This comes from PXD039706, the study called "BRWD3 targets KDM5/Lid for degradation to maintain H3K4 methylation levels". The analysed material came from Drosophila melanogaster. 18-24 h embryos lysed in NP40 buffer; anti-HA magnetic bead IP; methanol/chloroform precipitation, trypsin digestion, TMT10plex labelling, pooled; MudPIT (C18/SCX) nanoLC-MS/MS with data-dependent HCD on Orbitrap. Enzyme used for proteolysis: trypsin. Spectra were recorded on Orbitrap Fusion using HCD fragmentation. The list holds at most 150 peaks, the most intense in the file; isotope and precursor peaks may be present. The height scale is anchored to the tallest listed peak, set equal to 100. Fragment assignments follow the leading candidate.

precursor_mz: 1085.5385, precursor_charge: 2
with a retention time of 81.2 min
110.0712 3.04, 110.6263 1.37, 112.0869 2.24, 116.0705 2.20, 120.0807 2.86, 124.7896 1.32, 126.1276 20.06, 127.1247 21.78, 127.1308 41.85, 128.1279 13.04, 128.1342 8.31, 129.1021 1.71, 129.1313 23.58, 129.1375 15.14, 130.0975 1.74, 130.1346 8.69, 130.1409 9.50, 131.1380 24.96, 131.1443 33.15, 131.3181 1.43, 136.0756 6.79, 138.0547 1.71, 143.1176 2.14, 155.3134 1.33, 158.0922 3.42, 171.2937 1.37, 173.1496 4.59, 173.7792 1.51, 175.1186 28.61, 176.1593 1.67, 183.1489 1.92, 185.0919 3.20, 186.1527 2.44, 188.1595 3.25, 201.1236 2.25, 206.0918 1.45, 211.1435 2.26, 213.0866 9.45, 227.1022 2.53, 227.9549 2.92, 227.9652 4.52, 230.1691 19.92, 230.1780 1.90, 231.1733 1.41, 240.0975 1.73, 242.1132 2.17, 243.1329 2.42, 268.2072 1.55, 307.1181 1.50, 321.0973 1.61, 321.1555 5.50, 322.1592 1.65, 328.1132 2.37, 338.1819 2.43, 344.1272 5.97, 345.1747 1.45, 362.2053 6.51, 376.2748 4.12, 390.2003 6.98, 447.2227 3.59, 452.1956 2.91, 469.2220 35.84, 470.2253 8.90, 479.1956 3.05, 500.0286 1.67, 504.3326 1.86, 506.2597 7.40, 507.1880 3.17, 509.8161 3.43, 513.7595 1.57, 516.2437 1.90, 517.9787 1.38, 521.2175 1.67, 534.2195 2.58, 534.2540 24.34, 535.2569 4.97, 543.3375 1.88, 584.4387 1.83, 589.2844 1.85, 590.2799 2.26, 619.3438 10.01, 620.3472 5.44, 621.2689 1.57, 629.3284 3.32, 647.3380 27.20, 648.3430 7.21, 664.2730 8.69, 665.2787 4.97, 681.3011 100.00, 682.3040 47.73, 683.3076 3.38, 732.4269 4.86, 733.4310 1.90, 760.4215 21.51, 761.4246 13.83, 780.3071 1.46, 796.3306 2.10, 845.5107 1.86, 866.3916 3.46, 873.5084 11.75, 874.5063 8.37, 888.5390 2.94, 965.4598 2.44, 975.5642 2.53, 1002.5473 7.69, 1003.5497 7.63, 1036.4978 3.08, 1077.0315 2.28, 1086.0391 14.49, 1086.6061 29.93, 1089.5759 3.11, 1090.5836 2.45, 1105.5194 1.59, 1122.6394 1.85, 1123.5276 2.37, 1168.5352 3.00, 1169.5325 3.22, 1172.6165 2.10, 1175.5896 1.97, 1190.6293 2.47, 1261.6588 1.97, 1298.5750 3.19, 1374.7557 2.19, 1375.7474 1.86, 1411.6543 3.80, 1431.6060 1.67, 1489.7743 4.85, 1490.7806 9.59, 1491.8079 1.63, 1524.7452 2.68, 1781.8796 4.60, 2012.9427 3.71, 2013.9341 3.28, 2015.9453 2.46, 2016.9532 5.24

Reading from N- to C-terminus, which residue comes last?
Arginine (R)

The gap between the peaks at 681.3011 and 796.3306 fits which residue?
For a gap of 115.0295, the match is aspartate (D), with residue mass 115.0269.

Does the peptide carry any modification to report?
Yes. Modification list: a TMT 6/10/11-plex tag on the N-terminus and carbamidomethylation on C1.

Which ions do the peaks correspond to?
y(1) at 175.1186 | y(2) at 338.1819 | y(3) at 469.2220 | y(5) at 681.3011 | y(6) at 796.3306 | y(10) at 1168.5352 | b(1) at 390.2003 | b(2) at 447.2227 | b(3) at 534.2540 | b(4) at 647.3380 | b(5) at 760.4215 | b(6) at 873.5084 | b(7) at 1002.5473 | b(8) at 1089.5759 | b(9) at 1190.6293 | b(10) at 1261.6588 | b(11) at 1374.7557 | b(12) at 1489.7743 | y(1)-NH3 at 158.0922 | y(2)-NH3 at 321.1555 | y(3)-NH3 at 452.1956 | y(5)-NH3 at 664.2730 | b(3)-H2O at 516.2437 | b(4)-H2O at 629.3284 | b(9)-H2O at 1172.6165 | a(1) at 362.2053 | a(3) at 506.2597 | a(4) at 619.3438 | a(5) at 732.4269 | a(6) at 845.5107 | prec-NH3++ at 1077.0315 | int DP-CO at 185.0919 | int SI at 201.1236 | int DP at 213.0866 | int LE at 243.1329 | int DPD at 328.1132 | int PDM at 344.1272 | int PDMY at 507.1880 | Imm-R-NH3 at 112.0869 | Imm-Y at 136.0756 | cleaved tag at 230.1691 | reporter at 126.1276 | reporter at 127.1247 | reporter at 127.1308 | reporter at 128.1279 | reporter at 128.1342 | reporter at 129.1313 | reporter at 129.1375 | reporter at 130.1346 | reporter at 130.1409 | reporter at 131.1380 | reporter at 131.1443 | cleaved tag iso1 at 231.1733 | y(2)-NH3 iso1 at 322.1592 | y(3) iso1 at 470.2253 | b(3) iso1 at 535.2569 | a(4) iso1 at 620.3472 | b(4) iso1 at 648.3430 | y(5)-NH3 iso1 at 665.2787 | y(5) iso1 at 682.3040 | y(5) iso2 at 683.3076 | a(5) iso1 at 733.4310 | b(5) iso1 at 761.4246 | b(6) iso1 at 874.5063 | b(7) iso1 at 1003.5497 | b(8) iso1 at 1090.5836 | y(10) iso1 at 1169.5325 | b(11) iso1 at 1375.7474

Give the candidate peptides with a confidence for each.
[TMT6plex]-C[Carbamidomethyl]GSIILESTALDPDMYR
Chance of being right: 99%

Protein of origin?
RH59876p (Mhc-RB, B8A423), residues 740 to 756.

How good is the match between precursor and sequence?
Against the calculated m/z of 1085.5397, the error is -1.1 ppm.